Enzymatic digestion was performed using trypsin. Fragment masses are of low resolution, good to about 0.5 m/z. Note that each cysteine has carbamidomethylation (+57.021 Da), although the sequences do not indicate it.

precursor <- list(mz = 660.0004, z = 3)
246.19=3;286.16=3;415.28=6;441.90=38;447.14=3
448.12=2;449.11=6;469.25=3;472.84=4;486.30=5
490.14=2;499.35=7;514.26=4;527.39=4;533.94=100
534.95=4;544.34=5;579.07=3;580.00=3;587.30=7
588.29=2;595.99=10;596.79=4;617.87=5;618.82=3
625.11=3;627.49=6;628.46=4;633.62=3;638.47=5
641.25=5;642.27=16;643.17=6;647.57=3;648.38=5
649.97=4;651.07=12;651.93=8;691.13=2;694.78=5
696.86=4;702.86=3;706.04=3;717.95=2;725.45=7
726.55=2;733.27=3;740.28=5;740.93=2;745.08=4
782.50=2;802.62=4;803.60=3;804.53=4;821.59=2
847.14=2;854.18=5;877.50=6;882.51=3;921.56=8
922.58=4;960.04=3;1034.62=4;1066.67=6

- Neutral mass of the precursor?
  Applying (m/z − 1.00728) × 3 yields 1976.979 Da.

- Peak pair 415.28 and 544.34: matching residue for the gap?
  The difference is 129.06, which corresponds to glutamate (E), residue mass 129.04.

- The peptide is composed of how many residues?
  It has 17 residues.

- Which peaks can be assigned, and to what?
  - 499.35: y5
- 725.45: y7
- 921.56: y9
- 1034.62: y10
- 595.99: y11^2
- 717.95: y13^2
- 782.50: y14^2
- 286.16: b2
- 415.28: b3
- 544.34: b4
- 804.53: b14^2
- 642.27: b5-NH3
- 643.17: b5-NH3 13C
- 726.55: y7 13C
- 922.58: y9 13C

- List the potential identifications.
  REEEDERIPVPEGAVPR 99%

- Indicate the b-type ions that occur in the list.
  b2, b3, b4 and b14.

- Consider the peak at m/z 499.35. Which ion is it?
  That's y5 at m/z 499.35, in other words the last 5 residues (GAVPR), charge 1+.